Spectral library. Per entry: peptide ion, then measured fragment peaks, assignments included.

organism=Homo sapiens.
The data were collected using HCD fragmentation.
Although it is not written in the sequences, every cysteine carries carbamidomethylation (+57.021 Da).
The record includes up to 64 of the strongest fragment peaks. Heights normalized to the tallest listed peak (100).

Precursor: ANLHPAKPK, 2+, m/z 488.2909
110.065 [1]
110.072 [31] "imm(H)"
116.071 [1]
129.094 [2]
129.103 [39] "y(1)-H2O"
130.087 [2] "y(1)-NH3"
136.087 [2]
141.066 [2]
145.098 [2]
147.113 [4] "y(1)"
164.083 [8]
169.061 [6] "b(2)-NH3"
169.098 [3] "PA internal"
173.093 [1]
175.119 [1]
186.088 [38] "b(2)"
200.140 [2] "AK internal"
209.129 [1]
223.156 [6] "LH-CO internal"
226.156 [28] "y(2)-H2O"
228.135 [5] "NL internal"
234.124 [2]
235.120 [2] "HP internal"
244.167 [38] "y(2)"
245.166 [6]
251.152 [12] "LH internal"
254.150 [2]
271.178 [2] "a(3)"
278.126 [1]
281.164 [2] "b(3)-H2O"
282.147 [1] "b(3)-NH3"
288.147 [4]
297.193 [23] "PAK internal"
299.173 [6] "b(3)"
324.057 [1]
339.210 [5] "y(6)^2+"
354.252 [2] "y(3)-H2O"
372.262 [5] "y(3)"
391.211 [13]
393.187 [1]
408.237 [37] "a(4)"
415.238 [1] "b(8)^2+"
416.242 [2]
418.220 [1] "b(4)-H2O"
419.205 [4] "b(4)-NH3"
436.232 [56] "b(4)"
443.299 [4] "y(4)"
452.775 [2] "y(8)^2+"
458.262 [1]
470.777 [1]
479.288 [7] "parent-H2O^2+"
522.341 [20]
540.353 [100] "y(5)"
604.323 [4] "b(6)"
641.392 [1]
659.402 [7]
677.412 [16] "y(6)"
732.421 [17] "b(7)"
790.496 [6] "y(7)"
847.479 [7]
972.001 [2]
Reliability: 99%

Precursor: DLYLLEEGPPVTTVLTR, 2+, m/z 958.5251
120.081 [6]
129.102 [4]
136.075 [50] "imm(Y)"
159.091 [3]
175.119 [10] "y(1)"
185.092 [2]
199.179 [7] "LL-CO internal"
201.122 [9] "a(2)"
215.139 [4] "LT internal"
227.102 [2]
227.174 [9] "LL internal"
229.118 [28] "b(2)"
243.134 [8] "LE internal"
249.159 [7] "LY-CO internal"
259.092 [3] "EE internal"
276.167 [6] "y(2)"
277.154 [14] "LY internal"
312.153 [2]
341.170 [4]
342.205 [6]
345.215 [2]
347.159 [11]
356.216 [3] "LLE internal"
358.158 [4]
372.175 [5] "LEE internal"
374.168 [2] "b(3)-H2O"
389.249 [9] "y(3)"
390.238 [8] "LYL internal"
392.180 [78] "b(3)"
418.231 [4]
453.233 [2]
460.245 [3]
471.244 [4]
477.269 [5] "a(4)"
488.316 [4] "y(4)"
492.297 [5] "y(9)^2+"
503.216 [2]
505.264 [36] "b(4)"
526.211 [2]
589.277 [2]
590.353 [4] "a(5)"
616.292 [2]
618.348 [9] "b(5)"
634.307 [5]
685.322 [5]
690.414 [12] "y(6)"
702.374 [2]
747.385 [4] "b(6)"
758.339 [4]
763.345 [4]
886.524 [6]
933.453 [2] "b(8)"
966.554 [3] "y(9)-NH3"
983.586 [100] "y(9)"
1040.607 [82] "y(10)"
1128.603 [2]
1151.627 [3]
1169.648 [41] "y(11)"
1215.641 [2]
1280.670 [5] "y(12)-H2O"
1298.691 [46] "y(12)"
1411.776 [24] "y(13)"
1413.761 [4]
1524.870 [7] "y(14)"
Reliability: 99%

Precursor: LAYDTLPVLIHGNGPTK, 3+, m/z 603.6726
110.072 [3] "imm(H)"
119.050 [4]
129.103 [4] "y(1)-H2O"
136.076 [68] "imm(Y)"
147.113 [4] "y(1)"
157.134 [53] "a(2)"
169.134 [22] "PV-CO internal"
185.129 [32] "b(2)"
187.145 [12] "TL-CO internal"
197.129 [23] "PV internal"
199.072 [3] "DT-H2O internal"
207.114 [12] "AY-CO internal"
215.140 [5] "TL internal"
217.083 [11] "DT internal"
233.093 [7]
235.109 [5] "AY internal"
251.103 [9] "YD-CO internal"
279.099 [31] "YD internal"
284.162 [3]
303.172 [4]
310.213 [27] "LPV internal"
312.156 [11] "DTL-H2O internal"
330.167 [3] "DTL internal"
336.120 [4]
345.215 [3] "y(3)"
350.136 [6] "AYD internal"
355.684 [9] "y(7)^2+"
362.136 [29] "YDT-H2O internal"
380.147 [37] "YDT internal"
395.303 [5]
402.238 [8] "y(4)"
423.298 [8] "LPVL internal"
433.173 [6]
447.225 [9]
451.185 [7] "AYDT internal"
465.237 [3]
468.768 [10] "y(9)^2+"
475.221 [6]
516.279 [7] "y(5)"
518.312 [4]
546.255 [5] "b(5)-H2O"
557.822 [3] "y(11)-H2O^2+"
558.322 [4] "y(11)-H2O^2+ isotope"
560.359 [6] "PVLIH internal"
564.265 [4] "b(5)"
566.830 [82] "y(11)^2+"
573.302 [36] "y(6)"
623.372 [11] "y(12)^2+"
673.896 [5] "y(13)^2+"
692.350 [5] "y(7)-H2O"
693.337 [5] "y(7)-NH3"
710.361 [57] "y(7)"
731.413 [10] "y(14)^2+"
788.438 [4]
812.940 [5] "y(15)^2+"
813.445 [5] "y(15)^2+ isotope"
823.445 [30] "y(8)"
919.509 [3] "y(9)-NH3"
936.529 [33] "y(9)"
986.552 [3] "b(9)"
1035.598 [11] "y(10)"
1114.641 [6] "y(11)-H2O"
1115.632 [9] "y(11)-NH3"
1132.652 [100] "y(11)"
Reliability: 99%

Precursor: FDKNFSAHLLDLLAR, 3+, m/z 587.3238
121.084 [8]
129.102 [55]
136.076 [22]
147.113 [18]
159.076 [13]
159.092 [8]
169.097 [10]
175.119 [24] "y(1)"
183.149 [72]
185.165 [9]
187.144 [8]
199.180 [10]
201.124 [12]
211.144 [72]
217.137 [9]
226.119 [10]
235.108 [15] "a(2)"
242.149 [13]
263.102 [12] "b(2)"
310.212 [16]
347.228 [11]
377.155 [15]
432.256 [16]
460.225 [25]
472.324 [25] "y(4)"
474.222 [37] "b(8)^2+"
475.793 [15] "y(8)^2+"
499.956 [17] "y(13)^3+"
530.769 [17] "b(9)^2+"
538.301 [18] "y(14)^3+"
545.340 [9]
554.828 [10] "y(10)^2+"
581.323 [11] "parent-H2O^3+"
581.648 [12] "parent-NH3^3+"
628.359 [11] "y(11)^2+"
644.821 [11] "b(11)^2+"
663.383 [16]
683.331 [12]
685.385 [31] "y(12)^2+"
686.376 [10]
700.434 [71] "y(6)"
701.341 [11]
701.451 [18]
702.422 [31]
703.409 [9]
749.435 [26] "y(13)^2+"
749.927 [19]
778.412 [12]
781.400 [10]
806.939 [15] "y(14)^2+"
807.441 [20] "y(14)^2+ isotope"
810.375 [16] "b(7)"
813.518 [50] "y(7)"
814.536 [17]
833.454 [48]
865.441 [66]
891.373 [9]
894.492 [8]
946.542 [34]
947.431 [8] "b(8)"
964.511 [100]
1004.460 [11]
1007.570 [9]
1077.595 [27]
Reliability: 99%